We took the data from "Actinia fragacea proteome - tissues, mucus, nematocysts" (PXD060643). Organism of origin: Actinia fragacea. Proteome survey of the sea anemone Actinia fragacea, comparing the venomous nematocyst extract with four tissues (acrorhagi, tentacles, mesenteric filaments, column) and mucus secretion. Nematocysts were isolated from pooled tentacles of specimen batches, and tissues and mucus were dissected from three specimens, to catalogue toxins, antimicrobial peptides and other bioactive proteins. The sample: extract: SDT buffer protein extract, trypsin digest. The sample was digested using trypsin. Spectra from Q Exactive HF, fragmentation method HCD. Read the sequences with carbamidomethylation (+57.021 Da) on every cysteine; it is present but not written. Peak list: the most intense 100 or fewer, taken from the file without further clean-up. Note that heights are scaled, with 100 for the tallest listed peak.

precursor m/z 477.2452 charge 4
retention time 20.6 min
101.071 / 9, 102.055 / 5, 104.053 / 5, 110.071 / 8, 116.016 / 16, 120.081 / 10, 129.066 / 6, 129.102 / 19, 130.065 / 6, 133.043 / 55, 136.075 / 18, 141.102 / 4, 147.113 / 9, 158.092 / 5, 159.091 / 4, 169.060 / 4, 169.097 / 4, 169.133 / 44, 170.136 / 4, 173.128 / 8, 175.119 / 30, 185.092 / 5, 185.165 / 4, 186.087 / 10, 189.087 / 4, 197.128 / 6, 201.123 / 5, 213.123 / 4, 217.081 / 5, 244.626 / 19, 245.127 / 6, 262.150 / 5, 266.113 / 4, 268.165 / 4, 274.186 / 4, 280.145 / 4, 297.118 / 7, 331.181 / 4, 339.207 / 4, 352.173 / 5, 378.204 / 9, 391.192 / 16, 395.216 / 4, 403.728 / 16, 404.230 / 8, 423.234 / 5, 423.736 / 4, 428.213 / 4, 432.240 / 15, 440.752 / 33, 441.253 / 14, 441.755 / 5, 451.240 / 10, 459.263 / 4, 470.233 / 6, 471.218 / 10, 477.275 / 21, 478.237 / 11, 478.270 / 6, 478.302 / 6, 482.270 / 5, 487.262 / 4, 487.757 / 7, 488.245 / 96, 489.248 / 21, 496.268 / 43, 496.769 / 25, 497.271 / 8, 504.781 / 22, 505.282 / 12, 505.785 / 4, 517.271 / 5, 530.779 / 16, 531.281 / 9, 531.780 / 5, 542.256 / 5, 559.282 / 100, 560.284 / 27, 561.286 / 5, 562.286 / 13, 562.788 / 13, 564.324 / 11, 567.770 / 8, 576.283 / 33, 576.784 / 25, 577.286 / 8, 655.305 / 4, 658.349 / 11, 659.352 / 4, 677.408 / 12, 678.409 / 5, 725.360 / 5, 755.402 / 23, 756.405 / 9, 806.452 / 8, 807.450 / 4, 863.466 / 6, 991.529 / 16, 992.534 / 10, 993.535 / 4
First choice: KGQHLLEGQCPVAPSER - firm
Molecular formula: C80H132N26O26S | Calculated monoisotopic mass: 1904.9527 Da | Share of listed intensity explained: 71% | Backbone bonds with an ion: 12 of 16 | Protein match: Trefoil factor 2-like (LOC116305200, A0A6P8IY78) | Protein positions: 74-90 | Residues the ladder does not order: K1-H4, S15-E16
Labelled peaks:
175.119,y1
391.192,y3
488.245,y4
244.626,y4(2+)
559.282,y5
280.145,y5(2+)
658.349,y6
755.402,y7
378.204,y7(2+)
451.240,b4
564.324,b5
677.408,b6
339.207,b6(2+)
806.452,b7
403.728,b7(2+)
863.466,b8
432.240,b8(2+)
991.529,b9
496.268,b9(2+)
331.181,b9(3+)
576.283,b10(2+)
158.092,y1-17
470.233,y4-18
471.218,y4-17
542.256,y5-17
169.097,b2-17
395.216,b7-17(2+)
423.234,b8-18(2+)
487.262,b9-18(2+)
487.757,b9-17(2+)
567.770,b10-17(2+)
169.133,int. PV-28
185.092,int. PS
186.087,int. GQ
189.087,int. SE-28
197.128,int. PV
217.081,int. SE
268.165,int. PVA
428.213,int. LEGQ
101.071,Q immonium
102.055,E immonium
110.071,H immonium
133.043,C(cam) immonium
170.136,int. PV-28 isotope
245.127,y4(2+) isotope
404.230,b7(2+) isotope
423.736,b8-18(2+) isotope
489.248,y4 isotope
496.769,b9(2+) isotope
497.271,b9(2+) 2nd isotope
560.284,y5 isotope
561.286,y5 2nd isotope
576.784,b10(2+) isotope
577.286,b10(2+) 2nd isotope
659.352,y6 isotope
678.409,b6 isotope
756.405,y7 isotope
807.450,b7 isotope
992.534,b9 isotope
993.535,b9 2nd isotope